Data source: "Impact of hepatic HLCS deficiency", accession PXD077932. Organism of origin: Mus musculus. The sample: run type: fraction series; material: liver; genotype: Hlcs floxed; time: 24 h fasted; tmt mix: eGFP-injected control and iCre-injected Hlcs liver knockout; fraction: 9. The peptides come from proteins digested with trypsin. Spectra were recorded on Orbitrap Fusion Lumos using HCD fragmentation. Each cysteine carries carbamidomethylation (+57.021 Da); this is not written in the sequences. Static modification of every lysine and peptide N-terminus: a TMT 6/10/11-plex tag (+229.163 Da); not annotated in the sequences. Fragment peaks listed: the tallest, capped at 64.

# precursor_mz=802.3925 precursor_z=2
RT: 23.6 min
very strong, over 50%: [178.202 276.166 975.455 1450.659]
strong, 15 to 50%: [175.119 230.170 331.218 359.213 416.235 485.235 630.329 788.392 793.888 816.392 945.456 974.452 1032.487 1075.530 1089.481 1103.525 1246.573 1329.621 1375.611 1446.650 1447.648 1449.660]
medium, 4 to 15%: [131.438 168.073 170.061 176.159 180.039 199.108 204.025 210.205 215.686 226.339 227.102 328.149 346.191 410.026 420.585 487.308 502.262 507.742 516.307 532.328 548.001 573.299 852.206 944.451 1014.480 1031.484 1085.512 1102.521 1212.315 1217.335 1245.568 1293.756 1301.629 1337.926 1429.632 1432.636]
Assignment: EGVDGEQSAPETR
Match probability: 0.99
Formula: C62[13C]4H107N18[15N]O27 | Calculated monoisotopic mass: 1602.7688 Da | Mass error: +1.0 ppm | Explained intensity: 36% | Backbone bonds with an ion: 10 of 12 | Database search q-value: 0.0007 | Species: Mus musculus | Neutral mass: 1602.770 Da | Order not shown by the fragments: G5-E6, P10-E11
Ion assignments:
* 175.12 = y1
* 230.17 = whole tag
* 276.17 = y2
* 328.15 = int(PET)
* 331.22 = a1
* 359.21 = b1
* 416.24 = b2
* 485.24 = y4-NH3
* 487.31 = a3
* 502.26 = y4
* 573.30 = y5
* 630.33 = b4
* 788.39 = y7
* 816.39 = b6
* 944.45 = b7
* 974.45 = y9
* 1031.48 = b8
* 1089.48 = y10
* 1102.52 = b9
* 1245.57 = y12